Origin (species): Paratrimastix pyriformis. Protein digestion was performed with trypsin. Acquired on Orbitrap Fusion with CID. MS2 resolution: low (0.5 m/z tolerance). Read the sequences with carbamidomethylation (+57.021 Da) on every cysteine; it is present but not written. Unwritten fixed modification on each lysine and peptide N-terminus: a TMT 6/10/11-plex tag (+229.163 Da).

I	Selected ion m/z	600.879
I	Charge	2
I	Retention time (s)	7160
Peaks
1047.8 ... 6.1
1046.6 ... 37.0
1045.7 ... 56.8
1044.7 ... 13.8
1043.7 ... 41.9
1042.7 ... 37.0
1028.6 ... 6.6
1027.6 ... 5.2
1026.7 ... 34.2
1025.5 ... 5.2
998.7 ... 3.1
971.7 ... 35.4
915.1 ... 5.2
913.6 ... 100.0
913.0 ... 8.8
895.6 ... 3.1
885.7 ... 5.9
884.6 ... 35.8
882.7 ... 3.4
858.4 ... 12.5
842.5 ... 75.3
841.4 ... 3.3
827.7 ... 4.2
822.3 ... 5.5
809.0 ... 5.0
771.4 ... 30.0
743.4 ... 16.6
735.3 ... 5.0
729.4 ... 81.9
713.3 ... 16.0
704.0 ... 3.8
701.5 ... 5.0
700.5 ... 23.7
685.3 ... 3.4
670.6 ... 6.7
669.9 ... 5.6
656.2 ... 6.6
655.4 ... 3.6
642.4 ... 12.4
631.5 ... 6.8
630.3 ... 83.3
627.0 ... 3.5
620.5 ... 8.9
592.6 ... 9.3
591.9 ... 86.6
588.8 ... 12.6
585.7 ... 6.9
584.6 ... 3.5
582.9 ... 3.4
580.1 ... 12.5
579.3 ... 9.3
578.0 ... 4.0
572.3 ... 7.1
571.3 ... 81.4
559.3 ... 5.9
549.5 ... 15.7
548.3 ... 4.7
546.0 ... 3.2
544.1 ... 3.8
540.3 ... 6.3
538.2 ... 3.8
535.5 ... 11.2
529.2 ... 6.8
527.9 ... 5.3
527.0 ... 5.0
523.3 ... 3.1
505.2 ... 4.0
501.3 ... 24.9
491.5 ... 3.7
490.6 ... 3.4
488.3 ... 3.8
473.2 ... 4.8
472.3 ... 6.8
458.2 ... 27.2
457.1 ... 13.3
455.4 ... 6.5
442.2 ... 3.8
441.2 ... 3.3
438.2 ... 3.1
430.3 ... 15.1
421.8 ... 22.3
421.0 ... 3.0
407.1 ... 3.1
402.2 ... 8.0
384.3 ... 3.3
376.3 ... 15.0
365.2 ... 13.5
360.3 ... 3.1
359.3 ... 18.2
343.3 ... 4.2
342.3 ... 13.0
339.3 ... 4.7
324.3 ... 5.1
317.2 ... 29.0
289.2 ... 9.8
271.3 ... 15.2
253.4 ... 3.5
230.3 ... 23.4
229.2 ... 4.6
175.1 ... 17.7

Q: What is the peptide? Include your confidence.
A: SLAEVLALR
Probability: 99%

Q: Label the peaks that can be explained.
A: b7 at 913.6 | precursor-H2O++ at 591.9 | b4 at 630.3 | b5 at 729.4 | y5 at 571.3 | b6 at 842.5 | y8 at 884.6 | b8 at 1026.7 | y7 at 771.4 | b1 at 317.2 | b3 at 501.3 | y6 at 700.5 | y3 at 359.3 | y1 at 175.1 | b2 at 430.3 | a1 at 289.2 | a2 at 402.2 | y5 iso1 at 572.3 | y4 at 472.3 | b4 iso1 at 631.5 | b8 iso1 at 1027.6 | b7-H2O at 895.6 | y3 iso1 at 360.3 | a8 at 998.7